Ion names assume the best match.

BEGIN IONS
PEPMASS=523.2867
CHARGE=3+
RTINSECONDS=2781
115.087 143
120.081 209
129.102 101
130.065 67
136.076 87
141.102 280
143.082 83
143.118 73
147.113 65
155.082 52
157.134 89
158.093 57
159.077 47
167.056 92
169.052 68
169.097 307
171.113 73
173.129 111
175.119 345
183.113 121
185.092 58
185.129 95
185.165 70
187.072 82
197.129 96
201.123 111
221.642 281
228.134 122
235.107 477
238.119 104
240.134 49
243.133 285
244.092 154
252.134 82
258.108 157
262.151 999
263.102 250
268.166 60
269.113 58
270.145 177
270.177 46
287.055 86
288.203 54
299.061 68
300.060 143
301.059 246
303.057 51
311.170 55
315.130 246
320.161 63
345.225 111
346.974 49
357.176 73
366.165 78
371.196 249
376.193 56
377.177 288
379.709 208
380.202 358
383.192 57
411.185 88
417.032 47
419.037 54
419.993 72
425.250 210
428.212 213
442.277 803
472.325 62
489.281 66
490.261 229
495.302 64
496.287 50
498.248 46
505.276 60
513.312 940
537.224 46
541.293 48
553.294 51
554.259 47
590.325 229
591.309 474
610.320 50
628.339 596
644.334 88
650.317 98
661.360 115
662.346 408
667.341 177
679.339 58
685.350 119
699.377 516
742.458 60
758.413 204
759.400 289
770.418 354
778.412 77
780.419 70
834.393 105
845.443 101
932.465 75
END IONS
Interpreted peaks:
y5: 513.312
y4: 442.277
y6: 628.339
y7: 699.377
y14-NH3(2+): 662.346
y8: 770.418
y1: 175.119
y4(2+): 221.642
int. NEA: 315.130
b4: 428.212
y4-NH3: 425.250
b7-H2O: 667.341
int. AAD: 258.108
b2: 228.134
b7: 685.350
y3: 345.225
b4-NH3: 411.185
b3: 357.176
b8-H2O: 780.419
int. PGL: 268.166
y11-H2O(2+): 505.276
y1-NH3: 158.093
y2: 288.203
y5-NH3: 496.287
b5: 541.293
Peptide: INEALGSLAADAPGLR (prob. 99%)
Molecular formula: C67H114N20O23
Theoretical neutral mass: 1566.8366 Da
Share of listed intensity explained: 38%
Bond coverage: 13 of 15
Neutral mass: 1566.838 Da
Order taken from the database: I1-N2, G6-S7

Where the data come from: Digestion protease: trypsin. Fragment spectra were generated by HCD and measured on Q Exactive.